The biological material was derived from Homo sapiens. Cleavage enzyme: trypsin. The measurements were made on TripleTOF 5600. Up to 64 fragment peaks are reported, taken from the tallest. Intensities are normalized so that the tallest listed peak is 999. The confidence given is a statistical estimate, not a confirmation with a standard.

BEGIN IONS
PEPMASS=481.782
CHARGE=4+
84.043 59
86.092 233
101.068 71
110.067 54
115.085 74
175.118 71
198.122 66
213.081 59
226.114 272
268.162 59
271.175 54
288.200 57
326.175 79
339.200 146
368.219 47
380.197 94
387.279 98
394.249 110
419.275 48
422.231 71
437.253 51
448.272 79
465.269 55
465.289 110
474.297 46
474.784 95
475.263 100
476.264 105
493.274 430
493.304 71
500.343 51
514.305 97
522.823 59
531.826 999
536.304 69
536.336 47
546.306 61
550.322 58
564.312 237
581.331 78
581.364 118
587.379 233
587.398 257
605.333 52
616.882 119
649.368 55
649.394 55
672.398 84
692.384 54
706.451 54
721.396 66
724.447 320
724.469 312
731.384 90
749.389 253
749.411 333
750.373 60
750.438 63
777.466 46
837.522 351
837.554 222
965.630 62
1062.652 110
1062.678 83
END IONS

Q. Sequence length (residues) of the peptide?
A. 19 residues long.

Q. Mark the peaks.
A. 175.118 -> y1 +R | 288.200 -> y2 +L | 387.279 -> y3 +V | 587.379 -> y5 +SL | 724.447 -> y6 +H | 837.522 -> y7 +L | 419.275 -> y7++ | 1062.652 -> y9 +PQ | 531.826 -> y9++ | 616.882 -> y11++ +GL | 226.114 -> b3 +APG | 380.197 -> b5 +PG | 493.274 -> b6 +L | 564.312 -> b7 +A | 692.384 -> b8 +Q | 749.389 -> b9 +G | 271.175 -> y2-NH3 | 474.297 -> y8-H2O++ | 474.784 -> y8-NH3++ | 522.823 -> y9-H2O++ | 672.398 -> y12-NH3++ | 475.263 -> b6-H2O | 546.306 -> b7-H2O | 731.384 -> b9-H2O | 198.122 -> a3 | 721.396 -> a9 | 339.200 -> internal LPQ | 437.253 -> internal HSLV | 476.264 -> internal PQLH | 84.043 -> imm. Q-NH3

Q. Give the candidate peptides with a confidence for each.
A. APGPGLAQGLPQLHSLVLR (firm)

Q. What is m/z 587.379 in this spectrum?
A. m/z 587.379 corresponds to y5, i.e. the last 5 residues (SLVLR), charge 1+.

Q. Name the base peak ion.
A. The peak at m/z 531.826 is y9++: the last 9 residues (PQLHSLVLR), charge 2+.

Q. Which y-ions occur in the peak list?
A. y1, y2, y3, y5, y6, y7, y9 and y11.

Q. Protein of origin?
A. Leucine-rich repeat-containing protein 47 (LRRC47, Q8N1G4), residues 65 to 83.